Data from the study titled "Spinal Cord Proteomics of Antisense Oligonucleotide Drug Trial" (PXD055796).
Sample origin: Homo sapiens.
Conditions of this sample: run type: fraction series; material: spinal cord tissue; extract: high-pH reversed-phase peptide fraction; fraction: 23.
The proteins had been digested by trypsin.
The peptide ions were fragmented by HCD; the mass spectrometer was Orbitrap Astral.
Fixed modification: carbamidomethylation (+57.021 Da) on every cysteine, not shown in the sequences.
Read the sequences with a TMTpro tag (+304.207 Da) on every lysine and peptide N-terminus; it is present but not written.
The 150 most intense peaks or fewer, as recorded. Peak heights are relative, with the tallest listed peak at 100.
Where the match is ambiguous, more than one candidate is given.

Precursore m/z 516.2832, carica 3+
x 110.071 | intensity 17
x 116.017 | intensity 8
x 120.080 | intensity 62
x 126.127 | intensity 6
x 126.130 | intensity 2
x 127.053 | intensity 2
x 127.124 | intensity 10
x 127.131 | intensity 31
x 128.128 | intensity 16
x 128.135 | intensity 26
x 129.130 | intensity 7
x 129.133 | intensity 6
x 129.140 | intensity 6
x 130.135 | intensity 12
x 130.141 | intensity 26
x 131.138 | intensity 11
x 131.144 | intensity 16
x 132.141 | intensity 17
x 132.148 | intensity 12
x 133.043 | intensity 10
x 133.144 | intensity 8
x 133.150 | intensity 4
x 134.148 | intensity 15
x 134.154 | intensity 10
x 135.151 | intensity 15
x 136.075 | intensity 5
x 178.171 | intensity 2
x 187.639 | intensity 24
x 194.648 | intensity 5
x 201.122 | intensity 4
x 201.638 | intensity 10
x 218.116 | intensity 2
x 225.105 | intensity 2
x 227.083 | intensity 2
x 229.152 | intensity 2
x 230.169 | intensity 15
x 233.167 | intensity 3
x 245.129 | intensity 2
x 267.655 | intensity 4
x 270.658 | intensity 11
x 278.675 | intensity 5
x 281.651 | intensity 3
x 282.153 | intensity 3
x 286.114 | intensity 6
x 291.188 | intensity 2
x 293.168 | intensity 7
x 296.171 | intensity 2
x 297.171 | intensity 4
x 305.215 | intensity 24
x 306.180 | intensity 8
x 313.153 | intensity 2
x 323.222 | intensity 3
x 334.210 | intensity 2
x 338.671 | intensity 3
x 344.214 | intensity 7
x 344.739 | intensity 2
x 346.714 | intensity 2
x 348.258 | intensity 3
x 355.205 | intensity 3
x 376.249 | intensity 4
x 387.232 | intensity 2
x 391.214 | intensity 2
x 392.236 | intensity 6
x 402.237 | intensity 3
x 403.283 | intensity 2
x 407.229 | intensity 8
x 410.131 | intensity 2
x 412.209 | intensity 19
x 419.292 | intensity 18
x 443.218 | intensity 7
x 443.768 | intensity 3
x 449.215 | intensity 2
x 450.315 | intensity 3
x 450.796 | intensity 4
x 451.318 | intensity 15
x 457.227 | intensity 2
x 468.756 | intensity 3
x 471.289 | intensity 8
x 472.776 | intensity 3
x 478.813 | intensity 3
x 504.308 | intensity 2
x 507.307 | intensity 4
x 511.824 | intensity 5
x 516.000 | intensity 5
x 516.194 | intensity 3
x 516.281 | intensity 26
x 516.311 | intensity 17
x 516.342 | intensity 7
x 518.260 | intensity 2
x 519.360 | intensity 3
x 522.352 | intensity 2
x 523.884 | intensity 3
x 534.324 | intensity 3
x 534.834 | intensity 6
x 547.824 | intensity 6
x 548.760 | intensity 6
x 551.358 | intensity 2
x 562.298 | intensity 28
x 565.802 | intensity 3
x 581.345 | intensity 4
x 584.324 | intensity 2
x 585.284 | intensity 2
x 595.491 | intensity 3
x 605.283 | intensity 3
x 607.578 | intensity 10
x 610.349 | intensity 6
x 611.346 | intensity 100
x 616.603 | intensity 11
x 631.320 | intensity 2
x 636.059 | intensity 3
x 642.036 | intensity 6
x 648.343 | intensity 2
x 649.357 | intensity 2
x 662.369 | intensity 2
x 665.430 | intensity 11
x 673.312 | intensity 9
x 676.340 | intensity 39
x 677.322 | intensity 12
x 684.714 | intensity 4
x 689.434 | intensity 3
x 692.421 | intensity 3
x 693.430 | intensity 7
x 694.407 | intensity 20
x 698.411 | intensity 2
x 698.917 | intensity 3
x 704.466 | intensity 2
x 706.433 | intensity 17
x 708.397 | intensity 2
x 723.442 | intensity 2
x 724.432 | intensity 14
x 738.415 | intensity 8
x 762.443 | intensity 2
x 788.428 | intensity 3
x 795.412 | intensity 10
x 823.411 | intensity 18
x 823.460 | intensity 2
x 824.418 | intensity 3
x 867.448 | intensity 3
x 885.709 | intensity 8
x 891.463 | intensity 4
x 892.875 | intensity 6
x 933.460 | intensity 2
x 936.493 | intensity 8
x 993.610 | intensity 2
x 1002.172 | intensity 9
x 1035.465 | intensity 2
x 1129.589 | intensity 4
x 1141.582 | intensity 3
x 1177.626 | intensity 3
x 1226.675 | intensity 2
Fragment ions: 120.080 -> F immonium | 126.127 -> tag reporter | 126.130 -> tag reporter | 127.124 -> tag reporter | 127.131 -> tag reporter | 128.128 -> tag reporter | 128.135 -> tag reporter | 129.130 -> tag reporter | 129.133 -> tag reporter | 129.140 -> tag reporter | 130.135 -> tag reporter | 130.141 -> tag reporter | 131.138 -> tag reporter | 131.144 -> tag reporter | 132.141 -> tag reporter | 132.148 -> tag reporter | 133.043 -> C(cam) immonium | 133.144 -> tag reporter | 133.150 -> tag reporter | 134.148 -> tag reporter | 134.154 -> tag reporter | 135.151 -> tag reporter | 305.215 -> cleaved tag | 306.180 -> y2²⁺ | 451.318 -> y1 | 516.281 -> precursor³⁺ | 562.298 -> b2 | 611.346 -> y2 | 648.343 -> a3 | 676.340 -> b3 | 724.432 -> y3 | 795.412 -> a4 | 823.411 -> b4 | 824.418 -> b4 isotope | 936.493 -> b5
Proposed peptide: PCNFICK
Probability: 95%
Modifications: only the fixed ones
Backbone bonds with an ion: 5 of 6
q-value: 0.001
Source protein: Fibrillin-1 (FBN1, P35555)
Residues: 2454-2460
Organism: Homo sapiens